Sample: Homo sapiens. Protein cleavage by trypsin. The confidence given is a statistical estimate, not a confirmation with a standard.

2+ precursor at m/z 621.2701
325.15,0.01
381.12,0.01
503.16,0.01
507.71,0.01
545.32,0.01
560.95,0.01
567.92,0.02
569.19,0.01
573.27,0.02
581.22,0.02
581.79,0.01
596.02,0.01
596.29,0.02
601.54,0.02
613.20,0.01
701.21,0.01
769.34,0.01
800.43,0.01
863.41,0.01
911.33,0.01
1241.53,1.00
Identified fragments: 545.32 y4+, 325.15 b3+ +[Gln->pyro-Glu]-QVN, 911.33 b7+, 507.71 y7-NH3++, 1241.53 precursor+
Candidate peptides:
#1 [Gln->pyro-Glu]-QVNY[Phospho]EVDRR (confidence 0.90)
PTMs: cyclisation to pyroglutamate on the N-terminus and phosphorylation on Y4
Elemental formula: C49H77N16O20P
Error: +1.5 ppm
Share of listed intensity explained: 83%
Cleavages seen: 3 of 8
Protein: Acetyl-CoA carboxylase 1 (ACACA, Q13085)
Organism: Homo sapiens